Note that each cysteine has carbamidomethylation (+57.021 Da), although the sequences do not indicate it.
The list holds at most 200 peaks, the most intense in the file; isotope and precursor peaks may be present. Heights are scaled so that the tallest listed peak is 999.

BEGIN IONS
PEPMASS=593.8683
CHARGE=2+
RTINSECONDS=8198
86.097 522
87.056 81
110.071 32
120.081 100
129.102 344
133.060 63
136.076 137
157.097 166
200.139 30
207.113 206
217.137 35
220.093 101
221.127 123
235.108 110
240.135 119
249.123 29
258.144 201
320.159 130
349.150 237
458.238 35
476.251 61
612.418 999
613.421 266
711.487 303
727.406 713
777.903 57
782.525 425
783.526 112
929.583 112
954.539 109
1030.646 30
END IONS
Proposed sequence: GVTFAVPLRVK - near certain, 99%
Error: -1.1 ppm; Explained intensity: 68%; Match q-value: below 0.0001; Protein match: DNA-directed RNA polymerase subunit beta (rpoB, Q88QP2); Residues: 93-103; Species: Pseudomonas putida; Precursor neutral mass: 1185.722 Da; Order taken from the database: G1-V2, P7-K11
Fragment ions:
ion	m/z
y5	612.418
imm(L/I)	86.097
y7	782.525
a2	129.102
y6	711.487
y5 13C	613.421
b3	258.144
b2	157.097
TFA internal	320.159
TF-CO internal	221.127
b3-H2O	240.135
y8	929.583
y7 13C	783.526
imm(F)	120.081
b5	476.251
b5-H2O	458.238
y9	1030.646
TF internal	249.123

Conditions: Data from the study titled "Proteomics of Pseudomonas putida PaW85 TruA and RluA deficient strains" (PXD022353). Species sampled: Pseudomonas putida KT2440. Cells grown in M9 glucose + casamino acids to mid-log (OD580 ~1.0); whole-cell proteome trypsin digested; label-free LC-MS/MS on Agilent 1200 nanoLC with LTQ Orbitrap XL; MaxQuant/Perseus quantification. The sample: strain: PaW85 (KT2440 isogenic); material: whole cells; genotype: truA deletion; medium: M9 glucose + casamino acids; time: mid-log phase. Digestion protease: trypsin. The peptides were measured on LTQ Orbitrap XL.